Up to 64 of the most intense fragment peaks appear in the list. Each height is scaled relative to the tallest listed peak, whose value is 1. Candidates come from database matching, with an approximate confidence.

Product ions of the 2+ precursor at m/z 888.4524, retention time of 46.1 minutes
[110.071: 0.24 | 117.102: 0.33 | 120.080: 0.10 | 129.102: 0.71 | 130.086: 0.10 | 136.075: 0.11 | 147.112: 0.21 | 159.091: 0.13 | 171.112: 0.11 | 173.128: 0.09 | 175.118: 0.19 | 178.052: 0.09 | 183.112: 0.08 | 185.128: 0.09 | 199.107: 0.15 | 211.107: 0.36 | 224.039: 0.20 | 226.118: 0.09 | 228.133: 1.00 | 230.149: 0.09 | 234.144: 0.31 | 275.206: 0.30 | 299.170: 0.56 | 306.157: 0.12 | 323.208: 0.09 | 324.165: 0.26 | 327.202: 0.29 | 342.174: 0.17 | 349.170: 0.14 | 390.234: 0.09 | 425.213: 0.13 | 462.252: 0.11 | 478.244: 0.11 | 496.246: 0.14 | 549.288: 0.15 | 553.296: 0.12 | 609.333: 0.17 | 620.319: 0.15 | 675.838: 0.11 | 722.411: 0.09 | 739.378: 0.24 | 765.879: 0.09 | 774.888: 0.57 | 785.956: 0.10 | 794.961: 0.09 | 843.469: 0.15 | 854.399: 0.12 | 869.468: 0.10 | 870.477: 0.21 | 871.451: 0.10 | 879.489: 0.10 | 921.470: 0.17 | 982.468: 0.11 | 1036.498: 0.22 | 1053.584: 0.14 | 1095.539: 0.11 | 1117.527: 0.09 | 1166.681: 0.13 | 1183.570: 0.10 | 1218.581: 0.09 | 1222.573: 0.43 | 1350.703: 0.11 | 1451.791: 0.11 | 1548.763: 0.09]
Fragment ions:
147.112	y1
234.144	y2
349.170	y3
462.252	y4
549.288	y5
620.319	y6
921.470	y9
1036.498	y10
1222.573	y11
675.838	y12++
1548.763	y14
774.888	y14++
228.133	b2
129.102	y1-H2O
130.086	y1-NH3
765.879	y14-H2O++
211.107	b2-NH3
327.202	PTK internal
159.091	W immonium
Putative IDs:
1. LNPTKWDGMLASLDSK (confidence 0.99)
Molecular formula: C78H126N20O25S | Calculated monoisotopic mass: 1774.8924 Da | Precursor error: -1.2 ppm | Bonds covered: 11 of 15 | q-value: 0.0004 | Neutral mass: 1774.890 Da | Residues whose order the peaks leave open: L1-N2, P3-T4, G8-L10
Looks chimeric with: VQALEEANNDLENKIQDWYDKK/3 at m/z 888.44, with y2 275.206, b3 299.170, y3 390.234, y4 553.296, y5 739.378, y6 854.399, y8 1095.539

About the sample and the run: The proteins underwent trypsin digestion. Instrument | Q Exactive HF.